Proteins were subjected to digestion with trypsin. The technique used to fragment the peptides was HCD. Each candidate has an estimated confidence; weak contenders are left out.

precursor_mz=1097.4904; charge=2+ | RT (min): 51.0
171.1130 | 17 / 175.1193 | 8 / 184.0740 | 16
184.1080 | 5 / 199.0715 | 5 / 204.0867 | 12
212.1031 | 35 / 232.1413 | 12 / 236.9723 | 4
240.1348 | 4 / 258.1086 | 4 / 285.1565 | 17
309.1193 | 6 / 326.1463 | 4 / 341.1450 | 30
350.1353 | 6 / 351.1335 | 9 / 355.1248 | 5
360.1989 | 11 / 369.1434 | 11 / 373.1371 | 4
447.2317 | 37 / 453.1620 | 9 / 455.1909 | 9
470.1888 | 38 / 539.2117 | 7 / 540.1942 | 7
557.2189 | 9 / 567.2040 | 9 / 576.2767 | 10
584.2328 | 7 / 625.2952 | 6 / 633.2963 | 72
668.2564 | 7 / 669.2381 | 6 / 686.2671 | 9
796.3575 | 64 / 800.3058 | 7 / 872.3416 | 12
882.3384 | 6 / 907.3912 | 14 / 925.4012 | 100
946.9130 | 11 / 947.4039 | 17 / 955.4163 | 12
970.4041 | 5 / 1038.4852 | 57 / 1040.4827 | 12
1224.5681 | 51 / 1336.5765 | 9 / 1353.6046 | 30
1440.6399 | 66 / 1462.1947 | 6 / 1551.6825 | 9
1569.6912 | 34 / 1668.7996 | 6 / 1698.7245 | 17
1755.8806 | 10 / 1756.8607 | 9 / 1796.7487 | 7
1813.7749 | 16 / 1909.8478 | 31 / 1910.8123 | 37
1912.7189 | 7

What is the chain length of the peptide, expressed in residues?
Number of residues: 19.

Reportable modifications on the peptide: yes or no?
No modifications to list.

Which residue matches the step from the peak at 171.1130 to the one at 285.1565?
The distance between the peaks is 114.0435, which fits the residue mass of asparagine (N), 114.0429.

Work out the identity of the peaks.
| m/z | ion |
|---|---|
| 171.1130 | b2 |
| 175.1193 | y1 |
| 184.1080 | NP-CO internal |
| 212.1031 | NP internal |
| 232.1413 | y2 |
| 285.1565 | b3 |
| 326.1463 | NPN internal |
| 341.1450 | PNE internal |
| 350.1353 | EYG internal |
| 355.1248 | NEE-H2O internal |
| 360.1989 | y3 |
| 373.1371 | NEE internal |
| 447.2317 | y4 |
| 455.1909 | NPNE internal |
| 470.1888 | PNEE internal |
| 557.2189 | PNEES internal |
| 576.2767 | y5 |
| 625.2952 | b6 |
| 633.2963 | y6 |
| 686.2671 | PNEESE internal |
| 796.3575 | y7 |
| 907.3912 | y8-H2O |
| 925.4012 | y8 |
| 955.4163 | y16++ |
| 970.4041 | b9 |
| 1038.4852 | y9 |
| 1224.5681 | y10 |
| 1336.5765 | y11-NH3 |
| 1353.6046 | y11 |
| 1440.6399 | y12 |
| 1551.6825 | y13-H2O |
| 1569.6912 | y13 |
| 1698.7245 | y14 |

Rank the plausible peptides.
AVNPNEESEWIEYGESQGR
Probability: 99%